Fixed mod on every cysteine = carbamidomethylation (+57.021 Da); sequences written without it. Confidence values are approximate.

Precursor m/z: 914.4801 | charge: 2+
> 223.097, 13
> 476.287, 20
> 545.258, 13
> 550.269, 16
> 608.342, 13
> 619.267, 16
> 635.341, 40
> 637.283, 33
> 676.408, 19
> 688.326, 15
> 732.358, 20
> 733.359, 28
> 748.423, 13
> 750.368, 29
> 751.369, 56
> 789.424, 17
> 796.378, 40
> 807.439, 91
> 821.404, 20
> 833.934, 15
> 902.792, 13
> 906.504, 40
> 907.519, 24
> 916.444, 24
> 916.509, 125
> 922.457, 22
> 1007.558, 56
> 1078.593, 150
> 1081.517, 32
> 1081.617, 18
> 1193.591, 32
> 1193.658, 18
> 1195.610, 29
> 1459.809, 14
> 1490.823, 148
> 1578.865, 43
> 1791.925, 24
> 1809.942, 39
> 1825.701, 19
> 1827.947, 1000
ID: YSSPTTIATVMSLSK[hydroxyisobutyryl]R (0.85)
PTMs: hydroxyisobutyrylation on K15
Molecular formula: C79H134N20O27S
Theoretical neutral mass: 1826.9448 Da
Backbone bonds with an ion: 8 of 15
Organism: Mus musculus
Neutral mass: 1826.946 Da
Order taken from the database: Y1-S2, P4-T6, M11-L13, S14-R16
Explained peaks: y3 = 476.287; b6-H2O = 619.267; b6 = 637.283; b7-H2O = 732.358; b7 = 750.368; y14^2 = 789.424; y6 = 807.439; b8 = 821.404; y7 = 906.504; b9 = 922.457; y8 = 1007.558; y9 = 1078.593; y13 = 1490.823; precursor = 1827.947

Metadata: The sample was obtained from Mus musculus. Conditions of this sample: material: kidney. Cleavage enzyme: trypsin. The experiment used timsTOF Pro as its mass spectrometer. Fragment peaks have been charge-reduced to 1+ wherever their charge could be determined.